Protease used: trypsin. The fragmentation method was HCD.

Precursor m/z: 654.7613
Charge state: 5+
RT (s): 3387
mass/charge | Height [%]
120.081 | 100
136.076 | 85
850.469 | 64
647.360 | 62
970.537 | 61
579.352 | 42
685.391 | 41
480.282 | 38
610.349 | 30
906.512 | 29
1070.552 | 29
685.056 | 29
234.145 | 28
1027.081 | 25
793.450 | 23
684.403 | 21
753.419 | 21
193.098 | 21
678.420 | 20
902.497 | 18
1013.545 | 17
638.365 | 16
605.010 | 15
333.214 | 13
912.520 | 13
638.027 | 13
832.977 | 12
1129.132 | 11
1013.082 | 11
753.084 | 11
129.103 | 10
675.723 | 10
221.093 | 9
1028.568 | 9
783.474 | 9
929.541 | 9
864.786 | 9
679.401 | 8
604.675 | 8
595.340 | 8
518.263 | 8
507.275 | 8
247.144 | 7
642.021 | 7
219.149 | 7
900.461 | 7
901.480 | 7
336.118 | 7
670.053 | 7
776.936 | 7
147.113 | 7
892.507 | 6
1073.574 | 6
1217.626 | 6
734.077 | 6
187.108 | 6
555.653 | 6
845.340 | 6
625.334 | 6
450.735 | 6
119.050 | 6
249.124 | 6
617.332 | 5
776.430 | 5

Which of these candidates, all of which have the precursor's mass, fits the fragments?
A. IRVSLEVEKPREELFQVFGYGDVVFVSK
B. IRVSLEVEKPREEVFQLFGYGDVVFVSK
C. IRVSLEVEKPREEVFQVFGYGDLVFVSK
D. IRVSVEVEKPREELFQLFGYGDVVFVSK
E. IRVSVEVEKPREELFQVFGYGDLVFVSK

IRVSVEVEKPREELFQLFGYGDVVFVSK (D). b and y ions matched to peaks: 18 for A, 24 for B, 11 for C, 28 for D and 15 for E.

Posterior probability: 99%
Fragment annotation: imm(F) 120.081; imm(Y) 136.076; y(8) 850.469; b(16)^3+ 647.360; b(16)^2+ 970.537; y(5) 579.352; b(17)^3+ isotope 685.391; y(4) 480.282; b(15)^2+ 906.512; y(10) 1070.552; b(17)^3+ 685.056; y(2) 234.145; b(17)^2+ 1027.081; y(7) 793.450; b(6) 684.403; b(19)^3+ isotope 753.419; int GY-CO 193.098; y(6) 678.420; y(9) 1013.545; b(15)^3+ isotope 605.010; y(3) 333.214; b(8) 912.520; b(14)^2+ 832.977; b(19)^2+ 1129.132; b(19)^3+ 753.084; y(1)-H2O 129.103; int GY 221.093; b(7) 783.474; b(22)^3+ 864.786; b(15)^3+ 604.675; int ELFQ 518.263; y(9)^2+ 507.275; int VF 247.144; int VF-CO 219.149; int YGD 336.118; b(13)^2+ isotope 776.936; y(1) 147.113; y(11) 1217.626; b(18)^3+ 734.077; int VS 187.108; b(14)^3+ 555.653; int PREEL 625.334; b(13)^2+ 776.430